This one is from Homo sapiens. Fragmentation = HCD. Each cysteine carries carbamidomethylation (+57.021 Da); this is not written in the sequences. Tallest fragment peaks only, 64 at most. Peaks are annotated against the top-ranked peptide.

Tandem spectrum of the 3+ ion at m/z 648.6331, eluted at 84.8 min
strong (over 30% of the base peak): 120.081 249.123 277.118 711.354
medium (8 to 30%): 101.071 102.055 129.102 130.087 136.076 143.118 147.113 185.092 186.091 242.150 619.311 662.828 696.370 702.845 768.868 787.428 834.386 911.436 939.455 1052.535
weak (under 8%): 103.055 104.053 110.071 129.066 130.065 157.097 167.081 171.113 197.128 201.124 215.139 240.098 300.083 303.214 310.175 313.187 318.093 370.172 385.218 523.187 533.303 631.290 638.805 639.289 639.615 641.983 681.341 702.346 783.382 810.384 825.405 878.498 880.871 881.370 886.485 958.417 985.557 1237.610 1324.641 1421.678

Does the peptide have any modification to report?
No, none to report.

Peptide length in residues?
The peptide has 16 residues.

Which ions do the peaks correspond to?
y(1) +K 147.11, y(2) +R 303.21, y(4) +TE 533.30, y(5) +Y 696.37, y(6) +E 825.41, y(7) +N 939.46, y(8) +L 1052.54, y(10) +GQ 1237.61, y(10)^2+ 619.31, y(11) +S 1324.64, y(11)^2+ 662.83, y(12)^2+ +P 711.35, y(13)^2+ +D 768.87, y(14)^2+ +M 834.39, b(2) +FE 277.12, b(4) +MD 523.19, y(1)-18 129.10, y(1)-17 130.09, y(12)-18^2+ 702.35, y(12)-17^2+ 702.85, a(2) 249.12, int PS-28 157.10, int PS-18 167.08, int PS 185.09, int QL 242.15, int PSGQ 370.17, immonium Q 101.07, immonium E 102.06, immonium M 104.05, immonium F 120.08, immonium Y 136.08

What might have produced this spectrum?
{"FEMDPSGQLNEYTERK": "99%"}